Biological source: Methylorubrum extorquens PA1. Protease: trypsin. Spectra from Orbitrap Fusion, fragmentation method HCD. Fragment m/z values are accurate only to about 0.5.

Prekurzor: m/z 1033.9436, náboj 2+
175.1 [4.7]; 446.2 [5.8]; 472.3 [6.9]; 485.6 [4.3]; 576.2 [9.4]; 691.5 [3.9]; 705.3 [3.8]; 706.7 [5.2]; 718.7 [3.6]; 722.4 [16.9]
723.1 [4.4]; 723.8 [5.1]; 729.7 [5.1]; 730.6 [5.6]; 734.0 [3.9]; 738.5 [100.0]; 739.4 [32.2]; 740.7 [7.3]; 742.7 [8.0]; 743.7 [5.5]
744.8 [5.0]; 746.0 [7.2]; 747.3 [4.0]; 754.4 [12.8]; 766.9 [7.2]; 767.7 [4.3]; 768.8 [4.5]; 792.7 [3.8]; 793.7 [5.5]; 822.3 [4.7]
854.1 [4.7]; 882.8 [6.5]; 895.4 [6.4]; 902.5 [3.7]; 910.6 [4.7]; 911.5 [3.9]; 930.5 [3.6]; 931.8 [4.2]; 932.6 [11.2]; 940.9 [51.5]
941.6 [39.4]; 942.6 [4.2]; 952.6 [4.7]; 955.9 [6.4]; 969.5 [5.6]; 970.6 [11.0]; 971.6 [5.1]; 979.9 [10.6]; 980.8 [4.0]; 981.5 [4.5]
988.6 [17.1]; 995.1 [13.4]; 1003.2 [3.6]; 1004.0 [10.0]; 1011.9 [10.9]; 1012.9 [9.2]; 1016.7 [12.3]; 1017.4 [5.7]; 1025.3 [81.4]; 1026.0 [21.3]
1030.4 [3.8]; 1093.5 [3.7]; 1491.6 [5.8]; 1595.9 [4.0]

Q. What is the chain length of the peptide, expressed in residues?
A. 18 residues in total.

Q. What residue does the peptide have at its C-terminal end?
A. Residue: arginine (R).

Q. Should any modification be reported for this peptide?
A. Yes. Modification list: carbamidomethylation on C11 and carbamidomethylation on C15.

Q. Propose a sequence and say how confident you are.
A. ADREGTYHGQC[Carbamidomethyl]SELC[Carbamidomethyl]GAR [0.99]

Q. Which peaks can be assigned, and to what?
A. 1025.3 is p-H2O^2+, 940.9 is y16^2+, 576.2 is y5, 472.3 is b4, 446.2 is y4-NH3, 1491.6 is b13, 969.5 is b9-H2O, 175.1 is y1, 952.6 is y8, 1595.9 is y14, 705.3 is y6, 902.5 is a8, 930.5 is b8

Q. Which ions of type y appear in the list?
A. y1, y5, y6, y8, y14 and y16.